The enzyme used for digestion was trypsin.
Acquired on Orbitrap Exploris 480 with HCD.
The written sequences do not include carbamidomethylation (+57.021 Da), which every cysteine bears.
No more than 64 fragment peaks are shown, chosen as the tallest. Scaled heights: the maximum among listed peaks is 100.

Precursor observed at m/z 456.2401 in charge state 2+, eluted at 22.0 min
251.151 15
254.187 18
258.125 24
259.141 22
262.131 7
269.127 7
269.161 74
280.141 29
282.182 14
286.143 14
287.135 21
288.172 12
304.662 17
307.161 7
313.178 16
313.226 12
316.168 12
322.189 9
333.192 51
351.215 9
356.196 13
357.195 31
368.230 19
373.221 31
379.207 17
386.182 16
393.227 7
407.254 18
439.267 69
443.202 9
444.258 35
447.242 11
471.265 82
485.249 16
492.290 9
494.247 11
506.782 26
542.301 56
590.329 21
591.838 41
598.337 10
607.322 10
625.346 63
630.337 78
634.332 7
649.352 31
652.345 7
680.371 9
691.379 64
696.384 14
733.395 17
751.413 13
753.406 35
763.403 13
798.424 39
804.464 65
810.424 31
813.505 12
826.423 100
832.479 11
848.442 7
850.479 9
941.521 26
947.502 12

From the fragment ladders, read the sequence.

The neutral mass calculated from the precursor m/z 456.2401 and charge 2+ is 910.466 Da.

Starting from water plus a proton (19.018), the y series reads from the C-terminus:
y2 269.161: +250.143 = a gap that may be H + L/I (this step gives no order)
y3 368.230: +99.069 = V
y4 439.267: +71.037 = A
y5 625.346: +186.079 = W
y6 696.384: +71.038 = A
y7 753.406: +57.022 = G
y8 810.424: +57.018 = G
Gap from the last y ion to MH+: 101.05 = T

These steps get as far as TGGAWAV{250.143}, leaving the gaps open.

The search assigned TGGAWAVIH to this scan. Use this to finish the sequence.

IH accounts for the 250.143 gap (calc. 250.143).
Its calculated mass is 910.466 Da, and the precursor gives 910.466.

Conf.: very strong, 99%
Marked peaks: [(269.161, "y2"), (368.230, "y3"), (439.267, "y4"), (625.346, "y5"), (313.178, "y5²⁺"), (696.384, "y6"), (753.406, "y7"), (810.424, "y8"), (287.135, "b4"), (251.151, "y2-H2O"), (269.127, "b4-H2O"), (259.141, "a4"), (357.195, "internal WAV"), (386.182, "internal GAWA")]